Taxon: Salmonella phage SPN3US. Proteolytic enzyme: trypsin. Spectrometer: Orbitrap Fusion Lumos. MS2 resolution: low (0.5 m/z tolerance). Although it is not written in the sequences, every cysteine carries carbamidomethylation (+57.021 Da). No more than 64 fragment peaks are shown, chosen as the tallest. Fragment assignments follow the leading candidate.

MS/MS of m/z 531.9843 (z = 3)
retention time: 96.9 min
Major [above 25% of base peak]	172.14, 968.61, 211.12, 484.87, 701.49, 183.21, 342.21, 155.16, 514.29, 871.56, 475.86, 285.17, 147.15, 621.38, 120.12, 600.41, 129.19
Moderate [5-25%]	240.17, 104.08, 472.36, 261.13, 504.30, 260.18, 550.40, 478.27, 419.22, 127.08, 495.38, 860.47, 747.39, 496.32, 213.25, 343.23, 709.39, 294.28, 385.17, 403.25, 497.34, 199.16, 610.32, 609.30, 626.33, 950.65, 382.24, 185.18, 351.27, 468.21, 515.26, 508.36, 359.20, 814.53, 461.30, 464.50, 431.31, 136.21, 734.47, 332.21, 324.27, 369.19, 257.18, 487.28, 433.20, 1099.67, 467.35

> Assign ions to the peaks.
| m/z | ion |
|---|---|
| 147.15 | y1 +K |
| 260.18 | y2 +L |
| 359.20 | y3 +V |
| 472.36 | y4 +L |
| 600.41 | y5 +Q |
| 701.49 | y6 +T |
| 351.27 | y6^2 |
| 814.53 | y7 +L |
| 871.56 | y8 +G |
| 968.61 | y9 +P |
| 484.87 | y9^2 |
| 1099.67 | y10 +M |
| 550.40 | y10^2 |
| 172.14 | b2 +GN |
| 285.17 | b3 +L |
| 382.24 | b4 +P |
| 495.38 | b5 +L |
| 626.33 | b6 +M |
| 342.21 | y3-NH3 |
| 950.65 | y9-H2O |
| 478.27 | b5-NH3 |
| 257.18 | a3 |
| 467.35 | a5 |
| 609.30 | b6-NH3 or b12-H2O^2 |
| 104.08 | imm. M |

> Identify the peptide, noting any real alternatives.
1. GNLPLMPGLTQLVLK (prob. 99%)

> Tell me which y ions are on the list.
y1, y2, y3, y4, y5, y6, y7, y8, y9 and y10.